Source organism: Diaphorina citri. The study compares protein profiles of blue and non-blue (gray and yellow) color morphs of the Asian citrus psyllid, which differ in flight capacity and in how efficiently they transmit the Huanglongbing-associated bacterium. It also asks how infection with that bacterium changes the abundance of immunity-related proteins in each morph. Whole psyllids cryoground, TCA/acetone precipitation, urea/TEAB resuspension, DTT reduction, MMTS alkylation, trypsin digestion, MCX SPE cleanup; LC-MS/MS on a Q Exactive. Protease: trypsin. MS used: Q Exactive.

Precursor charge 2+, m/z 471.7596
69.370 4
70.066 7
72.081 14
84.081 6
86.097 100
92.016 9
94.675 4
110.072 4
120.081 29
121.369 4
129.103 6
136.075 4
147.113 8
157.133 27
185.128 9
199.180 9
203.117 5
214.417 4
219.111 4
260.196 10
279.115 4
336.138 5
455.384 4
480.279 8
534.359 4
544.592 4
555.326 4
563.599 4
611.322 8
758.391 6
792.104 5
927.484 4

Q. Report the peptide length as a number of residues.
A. Residue count: 8.

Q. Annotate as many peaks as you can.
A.
* 84.081 = immonium K-17
* 86.097 = immonium L/I
* 120.081 = immonium F
* 129.103 = y1-18
* 136.075 = immonium Y
* 147.113 = y1
* 157.133 = a2
* 185.128 = b2
* 219.111 = AF internal
* 260.196 = y2
* 279.115 = FM internal
* 336.138 = FMG internal
* 480.279 = y4
* 611.322 = y5
* 758.391 = y6

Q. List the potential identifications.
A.
1) LAFMGYLK (prob. 99%)

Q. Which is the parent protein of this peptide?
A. Putative ribosomal protein L3e (Q0PWV3), residues 171 to 178.

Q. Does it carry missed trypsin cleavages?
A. None were missed.

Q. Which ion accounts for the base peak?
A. You are looking at immonium L/I at m/z 86.097, which corresponds to the immonium ion of leucine or isoleucine.